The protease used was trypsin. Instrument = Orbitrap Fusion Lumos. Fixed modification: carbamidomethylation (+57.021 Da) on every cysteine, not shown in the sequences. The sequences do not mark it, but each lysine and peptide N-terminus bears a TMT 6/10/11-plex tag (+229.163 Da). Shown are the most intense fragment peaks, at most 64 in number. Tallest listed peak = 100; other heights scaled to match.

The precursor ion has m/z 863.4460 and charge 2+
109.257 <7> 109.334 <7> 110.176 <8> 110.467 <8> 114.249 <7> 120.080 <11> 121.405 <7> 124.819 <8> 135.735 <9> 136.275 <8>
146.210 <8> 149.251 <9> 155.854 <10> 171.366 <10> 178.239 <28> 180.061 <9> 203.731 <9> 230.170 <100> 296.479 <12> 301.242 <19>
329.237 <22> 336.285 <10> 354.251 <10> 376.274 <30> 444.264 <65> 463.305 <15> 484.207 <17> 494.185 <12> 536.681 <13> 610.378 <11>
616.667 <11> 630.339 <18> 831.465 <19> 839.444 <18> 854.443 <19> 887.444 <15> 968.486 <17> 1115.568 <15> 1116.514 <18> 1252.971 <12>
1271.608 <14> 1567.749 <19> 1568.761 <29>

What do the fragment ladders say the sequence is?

Charge 2+ and m/z 863.4460 put the neutral mass of the precursor at 1724.877 Da.

y series, read from the C-terminus, beginning at water plus a proton (19.018):
y1 376.274: +357.256 = K(+229.16)
y2 463.305: +87.031 = S
y3 610.378: +147.073 = F
y5 839.444: +229.066 = a gap (could be D + N, in either order)
y6 968.486: +129.042 = E
Taking the last y ion from MH+ leaves 757.40 = residues not identified by this step

b ladder from the N-terminus, baseline proton = 1.007:
b1 329.237: +328.230 = V with the terminal +229.16
b2 444.264: +115.027 = D
b3 630.339: +186.075 = W
b5 887.444: +257.105 = a gap (could be A + W, or E + Q, in either order)
b7 1116.514: +229.070 = a gap (could be D + N, in either order)
End of the b ladder to MH+ - H2O: 591.36 = residues not identified by this step

From b 630.339, y 968.486 and the neutral mass: 128.07 = Q

Partial sequence: VDWQE<229.070>FSK.

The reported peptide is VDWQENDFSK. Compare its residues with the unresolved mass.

The gap of 229.070 is ND, calculated 229.070.
The whole peptide comes to 1724.878 Da, against 1724.877 measured.

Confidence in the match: very high, 99%
Interpreted peaks:
intact tag	230.170
b2	444.264
y1	376.274
b1	329.237
a1	301.242
p-H2O++	854.443
b7	1116.514
b3	630.339
y5	839.444
y6	968.486
b5	887.444
y2	463.305
imm(F)	120.080
y3	610.378